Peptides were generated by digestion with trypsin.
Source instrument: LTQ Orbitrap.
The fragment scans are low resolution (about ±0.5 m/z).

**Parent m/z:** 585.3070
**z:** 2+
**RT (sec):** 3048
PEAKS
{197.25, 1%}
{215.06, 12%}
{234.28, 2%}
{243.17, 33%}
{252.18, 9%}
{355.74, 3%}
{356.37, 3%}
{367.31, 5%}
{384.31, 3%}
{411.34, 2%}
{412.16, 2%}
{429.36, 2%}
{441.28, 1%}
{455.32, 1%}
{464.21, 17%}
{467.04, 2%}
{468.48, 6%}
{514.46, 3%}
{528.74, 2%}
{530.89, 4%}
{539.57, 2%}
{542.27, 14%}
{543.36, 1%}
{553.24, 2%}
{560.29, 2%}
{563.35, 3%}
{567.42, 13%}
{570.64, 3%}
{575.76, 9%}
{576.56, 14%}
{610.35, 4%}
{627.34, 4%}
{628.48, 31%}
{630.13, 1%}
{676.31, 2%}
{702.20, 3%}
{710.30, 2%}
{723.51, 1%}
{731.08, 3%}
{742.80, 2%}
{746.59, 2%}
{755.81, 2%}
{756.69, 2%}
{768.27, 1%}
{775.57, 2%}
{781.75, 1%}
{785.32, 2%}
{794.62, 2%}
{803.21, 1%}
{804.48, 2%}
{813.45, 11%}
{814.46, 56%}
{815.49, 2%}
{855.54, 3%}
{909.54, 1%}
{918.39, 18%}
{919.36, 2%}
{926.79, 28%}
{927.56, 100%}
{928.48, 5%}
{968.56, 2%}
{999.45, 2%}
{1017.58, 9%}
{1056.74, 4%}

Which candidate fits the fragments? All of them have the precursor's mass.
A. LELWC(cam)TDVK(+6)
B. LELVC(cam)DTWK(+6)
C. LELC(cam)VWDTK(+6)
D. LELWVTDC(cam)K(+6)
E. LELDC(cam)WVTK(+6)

Answer: A

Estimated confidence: fairly confident
Fragment assignments: 927.56 is y_7, 814.46 is y_6, 243.17 is b_2, 628.48 is y_5, 918.39 is b_7, 464.21 is y_7^2, 576.56 is parent-18^2, 542.27 is b_4, 215.06 is a_2, 252.18 is y_2, 1017.58 is b_8, 468.48 is y_4, 928.48 is y_7 isotope, 367.31 is y_3, 610.35 is y_5-18, 1056.74 is y_8, 356.37 is b_3, 514.46 is a_4, 999.45 is b_8-18, 528.74 is y_8^2, 919.36 is b_7 isotope, 815.49 is y_6 isotope, 543.36 is b_4 isotope